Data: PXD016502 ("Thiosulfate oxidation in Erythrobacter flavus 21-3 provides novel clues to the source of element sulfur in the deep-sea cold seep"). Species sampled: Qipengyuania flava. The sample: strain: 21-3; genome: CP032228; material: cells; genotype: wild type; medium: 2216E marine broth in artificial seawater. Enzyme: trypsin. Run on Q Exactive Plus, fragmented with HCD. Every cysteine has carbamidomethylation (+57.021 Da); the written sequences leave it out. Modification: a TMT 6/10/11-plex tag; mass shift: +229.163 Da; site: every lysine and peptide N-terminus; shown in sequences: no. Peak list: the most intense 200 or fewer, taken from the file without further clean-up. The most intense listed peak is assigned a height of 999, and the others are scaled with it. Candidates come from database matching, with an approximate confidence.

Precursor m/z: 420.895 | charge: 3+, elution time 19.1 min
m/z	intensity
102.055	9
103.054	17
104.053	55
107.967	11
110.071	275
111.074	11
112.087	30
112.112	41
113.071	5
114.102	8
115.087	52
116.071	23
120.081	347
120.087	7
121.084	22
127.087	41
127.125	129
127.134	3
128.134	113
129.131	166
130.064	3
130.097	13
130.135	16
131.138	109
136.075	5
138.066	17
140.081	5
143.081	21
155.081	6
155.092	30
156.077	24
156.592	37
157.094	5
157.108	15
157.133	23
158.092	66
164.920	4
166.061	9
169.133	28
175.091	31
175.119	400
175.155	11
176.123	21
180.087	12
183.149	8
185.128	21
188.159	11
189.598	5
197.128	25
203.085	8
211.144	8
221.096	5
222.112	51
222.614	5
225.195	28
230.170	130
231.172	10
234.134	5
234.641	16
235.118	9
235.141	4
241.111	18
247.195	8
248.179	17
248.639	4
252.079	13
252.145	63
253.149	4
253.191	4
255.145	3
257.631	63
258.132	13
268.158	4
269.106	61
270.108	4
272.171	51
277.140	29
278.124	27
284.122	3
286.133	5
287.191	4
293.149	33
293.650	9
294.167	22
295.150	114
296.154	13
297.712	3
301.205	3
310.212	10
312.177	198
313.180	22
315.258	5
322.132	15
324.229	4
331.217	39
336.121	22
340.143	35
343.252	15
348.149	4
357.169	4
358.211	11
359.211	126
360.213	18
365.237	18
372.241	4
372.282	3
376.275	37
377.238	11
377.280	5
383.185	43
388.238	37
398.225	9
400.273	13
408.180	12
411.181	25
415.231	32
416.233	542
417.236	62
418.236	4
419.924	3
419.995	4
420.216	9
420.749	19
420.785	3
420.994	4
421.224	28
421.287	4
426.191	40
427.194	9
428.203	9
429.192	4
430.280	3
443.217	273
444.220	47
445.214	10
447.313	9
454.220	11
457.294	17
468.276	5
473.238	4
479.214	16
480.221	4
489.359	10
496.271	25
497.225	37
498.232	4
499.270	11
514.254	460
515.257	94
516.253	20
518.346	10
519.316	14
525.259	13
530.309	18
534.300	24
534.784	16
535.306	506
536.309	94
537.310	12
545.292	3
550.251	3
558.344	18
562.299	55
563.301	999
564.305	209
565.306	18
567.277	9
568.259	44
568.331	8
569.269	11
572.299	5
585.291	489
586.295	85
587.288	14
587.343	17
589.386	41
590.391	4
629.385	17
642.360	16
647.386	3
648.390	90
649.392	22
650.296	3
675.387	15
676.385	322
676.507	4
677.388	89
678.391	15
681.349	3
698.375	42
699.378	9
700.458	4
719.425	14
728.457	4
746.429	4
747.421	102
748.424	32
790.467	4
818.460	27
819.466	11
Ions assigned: E immonium = 102.055, M immonium = 104.053, H immonium = 110.071, H immonium isotope = 111.074, R-NH3 immonium = 112.087, AA-CO internal = 115.087, F immonium = 120.081, F immonium isotope = 121.084, reporter = 127.125, reporter = 127.134, reporter = 128.134, reporter = 129.131, reporter = 130.135, reporter = 131.138, AA internal = 143.081, y_2^2 = 156.592, y_2^2 isotope = 157.094, y_1-H2O = 157.108, LA-CO internal = 157.133, y_1-NH3 = 158.092, AM-CO internal = 175.091, y_1 = 175.119, y_1 isotope = 176.123, LA internal = 185.128, AM internal = 203.085, y_3^2 = 222.112, y_3^2 isotope = 222.614, whole tag = 230.170, whole tag isotope = 231.172, MH-CO internal = 241.111, y_4^2 = 257.631, y_4^2 isotope = 258.132, MH internal = 269.106, MH internal isotope = 270.108, y_5^2 = 293.149, y_5^2 isotope = 293.650, y_2-H2O = 294.167, y_2-NH3 = 295.150, y_2-NH3 isotope = 296.154, y_2 = 312.177, y_2 isotope = 313.180, a_1 = 331.217, AMH internal = 340.143, b_1 = 359.211, b_1 isotope = 360.213, a_2 = 388.238, b_2-H2O = 398.225, AAMH internal = 411.181, b_2 = 416.233, b_2 isotope = 417.236, b_2 2nd isotope = 418.236, y_3-NH3 = 426.191, y_3-NH3 isotope = 427.194, y_3 = 443.217, y_3 isotope = 444.220, y_4-NH3 = 497.225, y_4-NH3 isotope = 498.232, y_4 = 514.254, y_4 isotope = 515.257, a_3 = 535.306, a_3 isotope = 536.309, a_3 2nd isotope = 537.310, b_3-H2O = 545.292, b_3 = 563.301, b_3 isotope = 564.305, b_3 2nd isotope = 565.306, y_5-NH3 = 568.259, y_5 = 585.291, y_5 isotope = 586.295, a_4 = 648.390, a_4 isotope = 649.392, b_4 = 676.385, b_4 isotope = 677.388, b_4 2nd isotope = 678.391, y_6-NH3 = 681.349, y_6 = 698.375, y_6 isotope = 699.378, a_5 = 719.425, b_5 = 747.421, b_5 isotope = 748.424, a_6 = 790.467, b_6 = 818.460, b_6 isotope = 819.466
Peptide: EGFLAAMHR, near certain
Modified residues: only the fixed ones
Chemical formula: C53[13C]4H90N15[15N]O14S
Matched intensity: 84%
Stretches of unproven order: none